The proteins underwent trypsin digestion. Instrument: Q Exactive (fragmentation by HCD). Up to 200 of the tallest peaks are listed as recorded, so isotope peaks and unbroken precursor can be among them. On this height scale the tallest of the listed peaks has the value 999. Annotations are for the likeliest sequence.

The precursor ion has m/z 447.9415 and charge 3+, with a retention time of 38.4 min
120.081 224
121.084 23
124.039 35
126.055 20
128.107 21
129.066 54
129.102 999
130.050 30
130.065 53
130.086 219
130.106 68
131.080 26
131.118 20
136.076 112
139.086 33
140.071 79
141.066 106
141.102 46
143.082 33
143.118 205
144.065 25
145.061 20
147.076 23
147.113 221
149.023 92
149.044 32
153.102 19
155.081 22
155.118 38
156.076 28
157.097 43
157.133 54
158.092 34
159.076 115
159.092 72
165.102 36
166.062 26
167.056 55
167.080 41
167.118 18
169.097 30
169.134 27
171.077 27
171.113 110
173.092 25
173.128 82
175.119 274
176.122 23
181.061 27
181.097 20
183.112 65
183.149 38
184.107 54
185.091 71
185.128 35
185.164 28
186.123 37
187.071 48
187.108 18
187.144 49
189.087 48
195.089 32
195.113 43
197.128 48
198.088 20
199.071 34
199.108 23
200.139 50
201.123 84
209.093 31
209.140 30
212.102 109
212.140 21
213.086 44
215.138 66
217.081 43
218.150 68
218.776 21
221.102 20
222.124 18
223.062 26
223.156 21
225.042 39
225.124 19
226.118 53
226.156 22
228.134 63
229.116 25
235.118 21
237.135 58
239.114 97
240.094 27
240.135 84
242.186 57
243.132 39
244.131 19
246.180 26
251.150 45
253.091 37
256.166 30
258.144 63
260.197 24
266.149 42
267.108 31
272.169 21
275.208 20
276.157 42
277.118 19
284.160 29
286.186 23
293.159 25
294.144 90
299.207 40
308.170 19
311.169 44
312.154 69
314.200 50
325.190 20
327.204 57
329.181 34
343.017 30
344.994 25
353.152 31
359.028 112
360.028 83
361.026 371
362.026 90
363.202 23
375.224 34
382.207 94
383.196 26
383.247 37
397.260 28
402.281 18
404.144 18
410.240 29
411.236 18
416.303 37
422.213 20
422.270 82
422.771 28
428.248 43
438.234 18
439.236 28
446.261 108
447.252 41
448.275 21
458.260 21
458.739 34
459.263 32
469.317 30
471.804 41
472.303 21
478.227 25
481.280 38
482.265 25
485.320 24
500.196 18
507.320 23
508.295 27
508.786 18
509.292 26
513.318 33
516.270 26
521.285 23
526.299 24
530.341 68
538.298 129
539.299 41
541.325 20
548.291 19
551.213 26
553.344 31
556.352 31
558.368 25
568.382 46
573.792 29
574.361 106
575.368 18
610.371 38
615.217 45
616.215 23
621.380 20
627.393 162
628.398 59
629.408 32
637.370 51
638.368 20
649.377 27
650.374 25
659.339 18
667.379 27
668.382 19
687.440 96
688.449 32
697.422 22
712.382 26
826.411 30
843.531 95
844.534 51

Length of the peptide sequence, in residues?
The peptide is 13 residues long.

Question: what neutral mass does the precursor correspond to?
Result 1340.803 Da; calc: (m/z − 1.00728) × 3.

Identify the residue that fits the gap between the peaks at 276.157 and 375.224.
Difference 99.067, in line with valine (V) (residue mass 99.068).

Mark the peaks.
129.102 y1-H2O+; 130.086 y1-NH3+; 147.113 y1+; 212.102 b2-H2O+; 213.086 b2-NH3+; 228.134 internal AVG; 256.166 internal VGV; 258.144 y2-H2O+; 276.157 y2+; 299.207 internal KAV; 311.169 b3-H2O+; 312.154 b3-NH3+; 327.204 internal VAVG; 329.181 b3+; 375.224 y3+; 382.207 b4-H2O+; 383.196 b4-NH3+; 422.270 y8++; 422.771 y8++ M+1; 428.248 y4-H2O+; 446.261 y4+; 471.804 y9++; 472.303 y9++ M+1; 481.280 b5-H2O+; 482.265 b5-NH3+; 507.320 y10++; 538.298 b6-H2O+; 539.299 b6-H2O+ M+1; 556.352 y5-H2O+; 574.361 y5+; 575.368 y5+ M+1; 637.370 b7-H2O+; 638.368 b7-H2O+ M+1; 687.440 y6+; 688.449 y6+ M+1; 843.531 y8+; 844.534 y8+ M+1

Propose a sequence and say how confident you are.
QTVAVGVIKAVEK, confident, 99%

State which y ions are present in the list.
y1, y2, y3, y4, y5, y6, y8, y9 and y10.